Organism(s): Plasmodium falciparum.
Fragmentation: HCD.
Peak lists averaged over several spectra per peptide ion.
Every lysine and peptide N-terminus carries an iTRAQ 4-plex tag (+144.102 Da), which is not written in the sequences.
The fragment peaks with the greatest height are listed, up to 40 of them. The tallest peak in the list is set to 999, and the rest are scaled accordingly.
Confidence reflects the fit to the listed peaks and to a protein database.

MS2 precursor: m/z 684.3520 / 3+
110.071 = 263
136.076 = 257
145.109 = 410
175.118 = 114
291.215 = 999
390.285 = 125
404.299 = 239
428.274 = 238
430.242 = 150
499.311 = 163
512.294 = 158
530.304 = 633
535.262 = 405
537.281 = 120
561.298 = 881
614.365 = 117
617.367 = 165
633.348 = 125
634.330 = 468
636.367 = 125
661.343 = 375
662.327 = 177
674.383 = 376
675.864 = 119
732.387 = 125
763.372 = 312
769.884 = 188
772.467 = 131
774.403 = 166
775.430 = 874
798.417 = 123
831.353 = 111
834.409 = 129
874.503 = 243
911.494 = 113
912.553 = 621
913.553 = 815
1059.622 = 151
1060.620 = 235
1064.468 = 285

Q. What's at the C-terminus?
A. Arginine (R).

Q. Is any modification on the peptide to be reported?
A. No, none.

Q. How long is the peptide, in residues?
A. Its length is 17 residues.

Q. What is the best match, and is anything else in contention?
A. NFEVEADDLVTISELGR (99%)

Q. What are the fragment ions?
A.
cleaved tag	145.11
y1	175.12
b3	535.26
y5	561.30
b4	634.33
y6	674.38
b5	763.37
y7	775.43
b6	834.41
y8	874.50
b8	1064.47

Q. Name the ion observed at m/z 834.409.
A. The ion observed at m/z 834.409 is b6. It represents the first 6 residues (NFEVEA), charge 1+.

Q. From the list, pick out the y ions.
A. y1, y5, y6, y7 and y8.